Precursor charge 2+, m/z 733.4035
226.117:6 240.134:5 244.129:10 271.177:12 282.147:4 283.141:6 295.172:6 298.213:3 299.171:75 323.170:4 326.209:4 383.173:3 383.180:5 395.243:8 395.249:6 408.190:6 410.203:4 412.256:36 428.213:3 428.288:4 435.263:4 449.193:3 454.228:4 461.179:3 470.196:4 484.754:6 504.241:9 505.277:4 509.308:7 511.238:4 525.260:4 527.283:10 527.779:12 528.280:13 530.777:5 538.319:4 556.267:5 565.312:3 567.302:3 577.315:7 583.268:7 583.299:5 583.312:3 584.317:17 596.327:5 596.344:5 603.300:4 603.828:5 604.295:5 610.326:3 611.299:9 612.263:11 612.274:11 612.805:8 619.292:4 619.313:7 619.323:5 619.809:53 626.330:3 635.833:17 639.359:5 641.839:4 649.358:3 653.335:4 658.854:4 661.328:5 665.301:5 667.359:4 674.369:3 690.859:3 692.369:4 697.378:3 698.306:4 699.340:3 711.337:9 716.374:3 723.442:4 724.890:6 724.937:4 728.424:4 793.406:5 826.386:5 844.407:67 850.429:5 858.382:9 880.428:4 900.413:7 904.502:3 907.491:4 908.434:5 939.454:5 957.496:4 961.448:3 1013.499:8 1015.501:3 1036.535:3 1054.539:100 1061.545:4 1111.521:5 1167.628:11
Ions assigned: int PQ 226.117 | y2-H2O+ 244.129 | a3+ 271.177 | b3-NH3+ 282.147 | int ALL 298.213 | b3+ 299.171 | b4+ 412.256 | int IPQD 454.228 | b5+ 509.308 | y9++ 527.779 | y9++ 13C 528.280 | int PQDEI 583.268 | y10++ 584.317 | y5+ 619.292 | precursor-NH3++ 724.890 | y7-H2O+ 826.386 | y7+ 844.407 | y8+ 957.496 | y9-H2O+ 1036.535 | y9+ 1054.539 | y10+ 1167.628
Sequence: NALLPIPQDEIDK, probability 90%
Formula: C65H108N16O22; Share of listed intensity explained: 47%; Backbone bonds with an ion: 5 of 12; Precursor neutral mass: 1464.792 Da

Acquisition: Origin (species): Phocaeicola dorei CL02T00C15. The study asks how Bacteroides species change Clostridioides difficile toxin expression in mixed biofilms. Proteomics compares Phocaeicola (Bacteroides) dorei biofilms grown alone with biofilms co-cultured with C. difficile, three biological replicates each. Biofilms in SAB+ medium under anaerobic conditions; tryptic digestion; label-free nanoLC (C18 PepSep) coupled to timsTOF Pro in DDA-PASEF mode. Sample conditions: strain: CL02T00C15; medium: SAB+ broth. Protease for the digest: trypsin. Acquisition was done on timsTOF Pro.